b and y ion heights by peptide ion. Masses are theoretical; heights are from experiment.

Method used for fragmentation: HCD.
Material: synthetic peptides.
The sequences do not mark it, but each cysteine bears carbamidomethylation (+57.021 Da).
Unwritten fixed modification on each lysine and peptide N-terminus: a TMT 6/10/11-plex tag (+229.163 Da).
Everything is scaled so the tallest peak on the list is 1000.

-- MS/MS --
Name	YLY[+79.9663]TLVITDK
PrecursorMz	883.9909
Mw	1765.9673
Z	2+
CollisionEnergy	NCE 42
m/z | INTENSITY | ion
--- | --- | ---
376.2757 | 1000 | y1
393.2336 | 960 | b1
491.3027 | 200 | y2
506.3176 | 500 | b2
592.3503 | 390 | y3
705.4344 | 310 | y4
749.3473 | 280 | b3
804.5028 | 140 | y5
850.3950 | 260 | b4
917.5869 | 50 | y6
963.4790 | 250 | b5
1062.5474 | 180 | b6
1175.6315 | 40 | b7
1261.6642 | 20 | y8
1374.7483 | 10 | y9
1391.7061 | 20 | b9

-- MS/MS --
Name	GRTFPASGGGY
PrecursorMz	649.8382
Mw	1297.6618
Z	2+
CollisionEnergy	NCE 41
m/z | INTENSITY | ion
--- | --- | ---
182.0812 | 1000 | y1
239.1026 | 597 | y2
287.1917 | 70 | b1
296.1241 | 105 | y3
353.1456 | 53 | y4
394.7345 | 263 | b5²⁺
430.2530 | 175 | b6²⁺
440.1776 | 88 | y5
443.2928 | 123 | b2
473.7690 | 175 | b7²⁺
502.2798 | 246 | b8²⁺
511.2147 | 35 | y6
530.7905 | 298 | b9²⁺
544.3405 | 70 | b3
559.3012 | 175 | b10²⁺
608.2675 | 456 | y7
691.4089 | 123 | b4
755.3359 | 88 | y8
788.4617 | 88 | b5
859.4988 | 123 | b6
946.5308 | 88 | b7
1003.5522 | 88 | b8
1060.5737 | 70 | b9
1117.5952 | 70 | b10

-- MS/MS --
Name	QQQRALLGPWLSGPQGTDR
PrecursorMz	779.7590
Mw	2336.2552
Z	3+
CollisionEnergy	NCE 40
m/z | INTENSITY | ion
--- | --- | ---
175.1190 | 1000 | y1
290.1459 | 50 | y2
337.1668 | 40 | y6²⁺
358.2288 | 190 | b1
365.6776 | 20 | y7²⁺
385.7272 | 240 | b4²⁺
391.1936 | 30 | y3
421.2457 | 140 | b5²⁺
448.2150 | 120 | y4
477.7878 | 180 | b6²⁺
486.2874 | 170 | b2
534.3298 | 180 | b7²⁺
562.8405 | 430 | b8²⁺
576.2736 | 60 | y5
611.3669 | 270 | b9²⁺
614.3459 | 120 | b3
673.3264 | 170 | y6
704.4066 | 380 | b10²⁺
730.3478 | 340 | y7
760.9486 | 120 | b11²⁺
770.4471 | 100 | b4
804.4646 | 130 | b12²⁺
817.3799 | 710 | y8
832.9753 | 100 | b13²⁺
841.4842 | 50 | b5
930.4639 | 380 | y9
945.5310 | 50 | b15²⁺
954.5682 | 70 | b6
990.5241 | 50 | y18²⁺
1024.5656 | 40 | b17²⁺
1067.6523 | 70 | b7
1082.0791 | 130 | b18²⁺
1116.5432 | 170 | y10
1124.6737 | 150 | b8
1213.5961 | 200 | y11
1270.6174 | 330 | y12
1383.7015 | 120 | y13
1407.8058 | 50 | b10
1496.7856 | 50 | y14
1567.8228 | 60 | y15

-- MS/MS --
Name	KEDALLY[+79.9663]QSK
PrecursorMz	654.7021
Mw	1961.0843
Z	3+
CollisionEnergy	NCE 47
m/z | INTENSITY | ion
--- | --- | ---
294.2177 | 20 | b1²⁺
358.7390 | 50 | b2²⁺
376.2757 | 130 | y1
416.2525 | 1000 | b3²⁺
451.7710 | 250 | b4²⁺
463.3078 | 190 | y2
508.3130 | 160 | b5²⁺
564.8551 | 60 | b6²⁺
587.4281 | 30 | b1
591.3663 | 80 | y3
716.4707 | 10 | b2
831.4976 | 140 | b3
834.3960 | 40 | y4
902.5347 | 60 | b4
947.4800 | 10 | y5
1015.6188 | 30 | b5

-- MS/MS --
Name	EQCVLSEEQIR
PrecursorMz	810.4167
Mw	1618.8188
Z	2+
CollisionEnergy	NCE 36
m/z | INTENSITY | ion
--- | --- | ---
175.1190 | 940 | y1
288.2030 | 160 | y2
359.2128 | 910 | b1
416.2616 | 550 | y3
487.2714 | 490 | b2
545.3042 | 640 | y4
647.3020 | 710 | b3
674.3468 | 120 | y5
746.3704 | 1000 | b4
761.3788 | 430 | y6
859.4545 | 960 | b5
874.4629 | 540 | y7
946.4865 | 450 | b6
973.5313 | 360 | y8
1075.5292 | 440 | b7
1133.5619 | 530 | y9
1204.5718 | 590 | b8
1261.6205 | 630 | y10
1332.6302 | 380 | b9
1445.7144 | 250 | b10

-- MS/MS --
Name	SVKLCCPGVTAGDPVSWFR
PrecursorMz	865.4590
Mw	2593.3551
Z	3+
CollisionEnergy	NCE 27
m/z | INTENSITY | ion
--- | --- | ---
175.1190 | 40 | y1
317.2022 | 10 | b1
322.1874 | 10 | y2
387.2679 | 10 | b3²⁺
416.2707 | 10 | b2
443.8099 | 30 | b4²⁺
508.2667 | 10 | y3
523.8253 | 80 | b5²⁺
595.2987 | 30 | y4
603.8406 | 280 | b6²⁺
652.3669 | 20 | b7²⁺
680.8777 | 130 | b8²⁺
694.8515 | 60 | y13²⁺
730.4119 | 350 | b9²⁺
774.8668 | 10 | y14²⁺
780.9357 | 160 | b10²⁺
791.4199 | 690 | y6
816.4543 | 110 | b11²⁺
844.9650 | 30 | b12²⁺
902.4785 | 1000 | b13²⁺
906.4468 | 20 | y7
963.4683 | 60 | y8
1000.5391 | 20 | b15²⁺
1034.5054 | 50 | y9
1044.0552 | 20 | b16²⁺
1046.6433 | 20 | b5
1135.5531 | 70 | y10
1206.6740 | 20 | b6
1291.6429 | 10 | y12
1388.6957 | 50 | y13

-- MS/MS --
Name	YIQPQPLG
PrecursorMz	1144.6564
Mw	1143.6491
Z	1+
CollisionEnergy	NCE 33
m/z | INTENSITY | ion
--- | --- | ---
189.1234 | 20 | y2
286.1761 | 250 | y3
393.2336 | 390 | b1
414.2347 | 10 | y4
506.3176 | 470 | b2
511.2875 | 80 | y5
634.3762 | 1000 | b3
639.3461 | 20 | y6
731.4290 | 40 | b4
859.4875 | 310 | b5
1069.6244 | 30 | b7

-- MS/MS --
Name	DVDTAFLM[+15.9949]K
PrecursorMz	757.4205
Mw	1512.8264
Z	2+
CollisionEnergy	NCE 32
m/z | INTENSITY | ion
--- | --- | ---
345.1971 | 530 | b1
376.2757 | 350 | y1
444.2656 | 190 | b2
523.3112 | 100 | y2
559.2925 | 1000 | b3
636.3952 | 80 | y3
660.3402 | 220 | b4
731.3773 | 450 | b5
783.4636 | 80 | y4
854.5007 | 50 | y5
878.4457 | 560 | b6
955.5484 | 170 | y6
991.5298 | 370 | b7
1070.5753 | 70 | y7
1138.5652 | 60 | b8
1169.6438 | 50 | y8

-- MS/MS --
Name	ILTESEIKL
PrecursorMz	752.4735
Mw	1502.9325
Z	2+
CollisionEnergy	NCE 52
m/z | INTENSITY | ion
--- | --- | ---
343.2543 | 1000 | b1
456.3383 | 350 | b2
489.3598 | 210 | y2
557.3860 | 150 | b3
602.4438 | 40 | y3
686.4286 | 160 | b4
773.4606 | 100 | b5
818.5185 | 20 | y5
902.5032 | 50 | b6

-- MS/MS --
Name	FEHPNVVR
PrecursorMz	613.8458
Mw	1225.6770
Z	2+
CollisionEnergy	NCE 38
m/z | INTENSITY | ion
--- | --- | ---
175.1190 | 890 | y1
274.1874 | 70 | y2
373.2558 | 80 | y3
377.2386 | 260 | b1
427.7216 | 1000 | b5²⁺
477.2558 | 570 | b6²⁺
506.2812 | 740 | b2
526.7900 | 160 | b7²⁺
584.3515 | 620 | y5
643.3401 | 890 | b3
721.4104 | 770 | y6
850.4530 | 270 | y7
854.4358 | 110 | b5
953.5042 | 140 | b6

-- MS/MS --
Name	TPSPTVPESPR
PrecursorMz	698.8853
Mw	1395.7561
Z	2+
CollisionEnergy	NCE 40
m/z | INTENSITY | ion
--- | --- | ---
175.1190 | 250 | y1
272.1717 | 270 | y2
293.1532 | 30 | y5²⁺
331.2179 | 1000 | b1
359.2037 | 560 | y3
441.7376 | 30 | y8²⁺
488.2463 | 20 | y4
515.3027 | 210 | b3
585.2991 | 530 | y5
684.3675 | 120 | y6
713.4031 | 280 | b5
785.4152 | 60 | y7
812.4716 | 190 | b6
882.4680 | 210 | y8
969.5000 | 80 | y9
1038.5669 | 30 | b8
1066.5527 | 640 | y10
1125.5989 | 10 | b9

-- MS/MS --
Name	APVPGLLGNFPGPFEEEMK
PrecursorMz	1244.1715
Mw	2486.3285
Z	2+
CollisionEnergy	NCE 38
m/z | INTENSITY | ion
--- | --- | ---
301.2073 | 870 | b1
376.2757 | 610 | y1
398.2601 | 470 | b2
497.3285 | 780 | b3
507.3162 | 340 | y2
636.3588 | 240 | y3
646.8234 | 60 | y9²⁺
651.4027 | 200 | b5
720.3575 | 30 | y10²⁺
764.4868 | 230 | b6
765.4014 | 230 | y4
877.5709 | 100 | b7
894.4440 | 150 | y5
934.5923 | 50 | b8
996.0109 | 20 | y16²⁺
1041.5125 | 40 | y6
1048.6353 | 230 | b9
1138.5652 | 300 | y7
1195.5867 | 220 | y8
1292.6394 | 1000 | y9
1349.7778 | 20 | b12
1439.7078 | 130 | y10
1553.7507 | 30 | y11
1610.7722 | 70 | y12
1723.8563 | 30 | y13
1991.0145 | 40 | y16

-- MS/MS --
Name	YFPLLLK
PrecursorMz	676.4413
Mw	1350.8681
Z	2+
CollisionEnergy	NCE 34
m/z | INTENSITY | ion
--- | --- | ---
376.2757 | 350 | y1
393.2336 | 730 | b1
406.7940 | 30 | y5²⁺
480.3282 | 60 | y6²⁺
489.3598 | 270 | y2
540.3019 | 710 | b2
602.4438 | 200 | y3
637.3547 | 30 | b3
715.5280 | 90 | y4
750.4388 | 160 | b4
812.5807 | 1000 | y5
863.5228 | 210 | b5
959.6491 | 390 | y6
976.6069 | 120 | b6

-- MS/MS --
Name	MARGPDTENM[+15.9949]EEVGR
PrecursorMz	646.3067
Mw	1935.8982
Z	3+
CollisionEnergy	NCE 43
m/z | INTENSITY | ion
--- | --- | ---
175.1190 | 710 | y1
232.1404 | 290 | y2
294.6781 | 250 | b3²⁺
323.1888 | 70 | b4²⁺
331.2088 | 560 | y3
361.2107 | 480 | b1
371.7152 | 20 | b5²⁺
429.2287 | 1000 | b6²⁺
432.2478 | 370 | b2
460.2514 | 310 | y4
479.7525 | 80 | b7²⁺
544.2738 | 300 | b8²⁺
588.3489 | 30 | b3
589.2940 | 190 | y5
601.2953 | 420 | b9²⁺
742.4232 | 30 | b5
857.4501 | 120 | b6
1087.5404 | 40 | b8
1201.5833 | 60 | b9